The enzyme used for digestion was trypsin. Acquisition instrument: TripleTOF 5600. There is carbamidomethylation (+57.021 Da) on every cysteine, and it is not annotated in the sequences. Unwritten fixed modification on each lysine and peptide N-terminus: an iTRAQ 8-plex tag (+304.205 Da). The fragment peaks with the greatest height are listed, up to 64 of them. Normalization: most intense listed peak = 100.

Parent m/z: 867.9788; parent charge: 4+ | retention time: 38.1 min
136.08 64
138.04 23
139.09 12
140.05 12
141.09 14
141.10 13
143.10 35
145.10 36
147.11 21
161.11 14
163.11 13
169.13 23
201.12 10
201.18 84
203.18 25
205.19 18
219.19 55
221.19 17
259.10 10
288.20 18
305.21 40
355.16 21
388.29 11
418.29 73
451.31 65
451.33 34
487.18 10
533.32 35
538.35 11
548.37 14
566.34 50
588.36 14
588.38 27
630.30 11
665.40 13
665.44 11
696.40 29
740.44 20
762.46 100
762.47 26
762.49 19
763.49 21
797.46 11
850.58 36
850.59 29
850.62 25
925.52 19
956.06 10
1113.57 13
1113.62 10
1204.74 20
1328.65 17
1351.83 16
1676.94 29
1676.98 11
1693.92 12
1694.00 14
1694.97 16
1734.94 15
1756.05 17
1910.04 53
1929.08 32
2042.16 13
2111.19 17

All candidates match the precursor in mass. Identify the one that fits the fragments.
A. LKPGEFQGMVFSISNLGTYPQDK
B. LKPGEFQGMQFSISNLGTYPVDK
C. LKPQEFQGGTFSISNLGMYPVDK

LKPQEFQGGTFSISNLGMYPVDK (C). b and y ions matched to peaks: 4 for A, 7 for B and 16 for C.

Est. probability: 99%
Explained peaks: imm Y (136.08); internal-PQE (355.16); b1+ (418.29); y1+ (451.31); b4++ (538.35); y2+ (566.34); y3+ (665.40); b7++ (740.44); y4+ (762.47); b9++ (797.46); b2+ (850.59); y5+ (925.52); y7+ (1113.57); b5+ (1204.74); b6+ (1351.83); b10-H2O+ (1676.94); b10+ (1694.97); precursor++ (1734.94); b12+ (1929.08); b13+ (2042.16); b14-H2O+ (2111.19)